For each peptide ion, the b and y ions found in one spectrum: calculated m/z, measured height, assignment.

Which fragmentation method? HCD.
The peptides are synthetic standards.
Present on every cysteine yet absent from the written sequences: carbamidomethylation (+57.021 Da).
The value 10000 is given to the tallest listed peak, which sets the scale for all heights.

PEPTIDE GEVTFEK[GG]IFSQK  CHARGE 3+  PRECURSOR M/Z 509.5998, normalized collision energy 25
1241.652(200) (y9)
1140.605(1000) (y8)
1018.520(300) (b8)
993.536(1500) (y7)
905.436(1300) (b7)
864.494(1300) (y6)
735.385(100) (y11^2)
670.864(10000) (y10^2)
663.298(300) (b6)
622.356(3601) (y5)
621.330(7998) (y9^2)
570.806(4700) (y8^2)
534.256(200) (b5)
509.272(9902) (y4)
497.272(1000) (y7^2)
453.222(300) (b7^2)
432.751(1200) (y6^2)
387.187(600) (b4)
362.203(3301) (y3)
311.682(200) (y5^2)
286.140(1300) (b3)
275.171(500) (y2)
255.140(300) (y4^2)
187.071(5801) (b2)
147.113(900) (y1)

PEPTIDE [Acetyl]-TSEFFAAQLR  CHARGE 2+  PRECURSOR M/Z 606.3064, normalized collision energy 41
1068.547(400) (y9)
981.515(900) (y8)
852.473(6299) (y7)
705.404(10000) (y6)
558.336(8301) (y5)
507.209(900) (b4)
487.299(4500) (y4)
416.262(1600) (y3)
360.140(3301) (b3)
288.203(1400) (y2)
231.098(200) (b2)
175.119(3899) (y1)

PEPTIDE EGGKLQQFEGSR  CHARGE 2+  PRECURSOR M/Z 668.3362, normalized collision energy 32
1149.601(200) (y10)
1092.580(300) (y9)
964.485(9702) (y8)
851.401(10000) (y7)
723.342(5400) (y6)
613.330(600) (b6)
603.815(1801) (y11^2)
595.283(4199) (y5)
575.304(1300) (y10^2)
546.793(1500) (y9^2)
485.272(1899) (b5)
448.215(1801) (y4)
372.188(800) (b4)
319.172(3101) (y3)
262.151(300) (y2)
187.071(100) (b2)
175.119(1000) (y1)

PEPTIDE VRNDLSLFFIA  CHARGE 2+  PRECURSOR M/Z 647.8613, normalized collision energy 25
1092.584(10000) (b9)
945.515(5801) (b8)
798.447(1899) (b7)
685.363(300) (b6)
603.338(800) (b10^2)
598.331(300) (b5)
546.795(2400) (b9^2)
497.276(300) (y4)
473.261(2400) (b8^2)
399.727(500) (b7^2)
350.207(500) (y3)
203.139(1801) (y2)

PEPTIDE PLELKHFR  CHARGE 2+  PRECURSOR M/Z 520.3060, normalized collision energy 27
942.552(2500) (y7)
829.468(10000) (y6)
700.425(6250) (y5)
587.341(3750) (y4)
581.366(1250) (b5)
471.780(6250) (y7^2)
459.246(5000) (y3)
453.271(2500) (b4)
415.238(2500) (y6^2)
340.187(5000) (b3)
322.187(1250) (y2)
211.144(5000) (b2)

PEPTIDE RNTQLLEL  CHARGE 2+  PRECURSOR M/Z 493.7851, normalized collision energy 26
855.468(6099) (b7)
726.426(10000) (b6)
613.342(8198) (b5)
500.258(2600) (b4)
428.238(500) (b7^2)
374.229(300) (y3)
372.199(200) (b3)
363.716(900) (b6^2)
307.174(1700) (b5^2)
261.145(1100) (y2)
250.632(600) (b4^2)
132.102(3101) (y1)

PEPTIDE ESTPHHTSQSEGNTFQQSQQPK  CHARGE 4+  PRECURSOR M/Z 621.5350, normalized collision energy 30
1278.535(206) (b12)
1005.438(721) (b9)
990.500(619) (y8)
884.880(206) (b16^2)
877.380(309) (b8)
843.432(10000) (y7)
820.850(1031) (b15^2)
790.348(721) (b7)
747.316(8662) (b14^2)
715.373(8662) (y6)
696.792(5361) (b13^2)
689.300(825) (b6)
639.771(2062) (b12^2)
611.260(1237) (b11^2)
587.315(7012) (y5)
546.739(309) (b10^2)
500.283(1237) (y4)
498.547(721) (b14^3)
422.220(309) (y7^2)
372.224(928) (y3)
244.166(4434) (y2)
217.082(619) (b2)
147.113(309) (y1)

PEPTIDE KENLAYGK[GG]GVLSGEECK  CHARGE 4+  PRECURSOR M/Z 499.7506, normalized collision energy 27
1018.532(400) (b8)
978.456(2100) (y9)
921.435(400) (y8)
822.366(2800) (y7)
776.394(500) (b7)
720.843(4199) (y12^2)
719.372(2400) (b6)
709.282(10000) (y6)
644.356(800) (b11^2)
639.311(2400) (y11^2)
622.250(5801) (y5)
610.801(900) (y10^2)
587.814(1600) (b10^2)
565.229(1500) (y4)
556.309(6802) (b5)
538.280(1000) (b9^2)
509.769(500) (b8^2)
485.272(8301) (b4)
436.186(1899) (y3)
411.687(700) (y7^2)
372.188(2300) (b3)
355.145(1801) (y6^2)
311.629(500) (y5^2)
307.143(2100) (y2)
278.658(900) (b5^2)
258.145(900) (b2)
243.140(300) (b4^2)
147.113(1200) (y1)

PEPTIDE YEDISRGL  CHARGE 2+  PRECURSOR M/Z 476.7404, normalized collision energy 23
789.410(2000) (y7)
764.357(200) (b6)
660.367(10000) (y6)
545.341(1400) (y5)
521.224(200) (b4)
432.257(2100) (y4)
408.140(1600) (b3)
345.224(200) (y3)
293.113(4199) (b2)
189.123(200) (y2)